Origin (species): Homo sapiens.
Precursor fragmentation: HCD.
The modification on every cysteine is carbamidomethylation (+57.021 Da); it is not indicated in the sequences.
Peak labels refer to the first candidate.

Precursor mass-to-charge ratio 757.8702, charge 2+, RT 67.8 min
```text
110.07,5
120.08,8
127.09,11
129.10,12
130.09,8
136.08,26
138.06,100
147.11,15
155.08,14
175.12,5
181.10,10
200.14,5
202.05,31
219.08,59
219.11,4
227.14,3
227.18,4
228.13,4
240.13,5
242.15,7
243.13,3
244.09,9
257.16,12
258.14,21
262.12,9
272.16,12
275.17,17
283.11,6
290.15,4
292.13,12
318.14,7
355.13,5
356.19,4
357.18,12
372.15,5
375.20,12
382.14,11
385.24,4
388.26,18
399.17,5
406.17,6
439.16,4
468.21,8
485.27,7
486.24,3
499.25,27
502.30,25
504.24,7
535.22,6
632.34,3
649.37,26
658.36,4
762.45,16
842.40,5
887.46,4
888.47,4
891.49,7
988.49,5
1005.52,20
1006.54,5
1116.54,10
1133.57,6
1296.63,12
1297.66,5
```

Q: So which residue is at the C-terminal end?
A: Lysine [K].

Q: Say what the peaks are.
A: y1 147.11, y2 275.17, y3 388.26, y4 502.30, y5 649.37, y6 762.45, y7 891.49, b2 219.08, b3 382.14, y1-H2O 129.10, y1-NH3 130.09, y2-H2O 257.16, y2-NH3 258.14, y4-NH3 485.27, y5-NH3 632.34, b2-CH4SO 155.08, b3-CH4SO 318.14, internal NLQ 356.19, internal NEL 357.18, internal QNE 372.15, internal LFN 375.20, internal YQN 406.17, internal M(ox)YQ 439.16, internal NELF 504.24, internal YQNE 535.22, Imm-F 120.08, Imm-Y 136.08

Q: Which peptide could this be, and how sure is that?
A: AM(ox)YQNELFNLQK - 99%

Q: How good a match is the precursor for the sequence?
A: The deviation from the calculated m/z of 757.8690 is +1.5 ppm.

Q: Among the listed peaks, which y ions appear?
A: y1, y2, y3, y4, y5, y6 and y7.

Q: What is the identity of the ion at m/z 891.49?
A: The ion at m/z 891.49 is y7, corresponding to the last 7 residues (ELFNLQK), charge 1+.

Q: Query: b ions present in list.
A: b2 and b3.